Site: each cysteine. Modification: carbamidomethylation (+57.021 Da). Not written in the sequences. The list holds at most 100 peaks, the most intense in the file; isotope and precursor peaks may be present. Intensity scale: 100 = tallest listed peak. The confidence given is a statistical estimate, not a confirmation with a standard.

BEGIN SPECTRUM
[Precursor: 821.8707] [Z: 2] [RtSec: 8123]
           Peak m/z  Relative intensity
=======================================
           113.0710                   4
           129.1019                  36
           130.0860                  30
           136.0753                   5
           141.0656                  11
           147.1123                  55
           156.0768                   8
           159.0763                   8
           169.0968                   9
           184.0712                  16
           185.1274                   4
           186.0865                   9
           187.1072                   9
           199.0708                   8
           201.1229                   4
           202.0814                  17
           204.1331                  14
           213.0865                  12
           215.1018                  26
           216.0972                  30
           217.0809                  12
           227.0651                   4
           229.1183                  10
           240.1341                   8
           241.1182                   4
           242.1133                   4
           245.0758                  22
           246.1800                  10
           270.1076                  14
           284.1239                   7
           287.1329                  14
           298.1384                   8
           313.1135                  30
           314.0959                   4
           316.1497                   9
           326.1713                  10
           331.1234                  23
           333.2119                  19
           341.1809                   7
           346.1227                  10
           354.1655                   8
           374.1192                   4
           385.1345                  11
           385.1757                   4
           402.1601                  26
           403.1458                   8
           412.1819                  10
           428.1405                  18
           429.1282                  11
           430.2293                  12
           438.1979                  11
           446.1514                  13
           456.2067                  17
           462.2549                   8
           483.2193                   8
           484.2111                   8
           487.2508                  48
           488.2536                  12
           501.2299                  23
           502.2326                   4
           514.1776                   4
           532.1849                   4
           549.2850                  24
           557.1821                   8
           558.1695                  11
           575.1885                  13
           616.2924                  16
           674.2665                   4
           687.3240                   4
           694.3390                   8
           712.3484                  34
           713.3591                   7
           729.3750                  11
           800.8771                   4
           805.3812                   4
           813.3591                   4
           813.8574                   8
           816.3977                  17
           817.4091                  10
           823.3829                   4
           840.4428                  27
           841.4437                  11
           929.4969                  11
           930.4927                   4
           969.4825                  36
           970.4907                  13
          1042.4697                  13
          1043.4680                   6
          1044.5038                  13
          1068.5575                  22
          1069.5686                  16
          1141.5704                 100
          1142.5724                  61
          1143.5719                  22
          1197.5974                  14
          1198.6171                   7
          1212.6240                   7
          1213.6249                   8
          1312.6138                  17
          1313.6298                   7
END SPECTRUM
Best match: [+43.0058]-GTEDEVEKYSESVK
Conf.: highly likely, 90%
Molecular formula: C68H107N17O30 | Error: -6.2 ppm | Protein match: Tropomyosin beta chain (TPM2, P07951) | Residues: 52-65 | Precursor neutral mass: 1641.727 Da | Residues whose order the peaks leave open: G1-T2
Fragment assignments: [(129.1019, "y1-H2O"), (130.0860, "y1-NH3"), (136.0753, "imm. Y"), (147.1123, "y1"), (184.0712, "b2-H2O"), (202.0814, "b2"), (246.1800, "y2"), (298.1384, "int. ESV-H2O"), (313.1135, "b3-H2O"), (316.1497, "int. ESV"), (331.1234, "b3"), (333.2119, "y3"), (346.1227, "int. TED"), (374.1192, "int. EDE"), (428.1405, "b4-H2O"), (446.1514, "b4"), (462.2549, "y4"), (549.2850, "y5"), (557.1821, "b5-H2O"), (575.1885, "b5"), (674.2665, "b6"), (694.3390, "y6-H2O"), (712.3484, "y6"), (813.3591, "parent-NH3^2+"), (840.4428, "y7"), (841.4437, "y7 isotope"), (969.4825, "y8"), (970.4907, "y8 isotope"), (1068.5575, "y9"), (1069.5686, "y9 isotope"), (1197.5974, "y10"), (1312.6138, "y11")]

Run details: The sample is from Homo sapiens. Sample details: material: ectopic endometriotic stromal cells; method: SILAC spike-in standard, Q Exactive LC-MS/MS. The protease used was trypsin. Spectra were acquired by HCD fragmentation.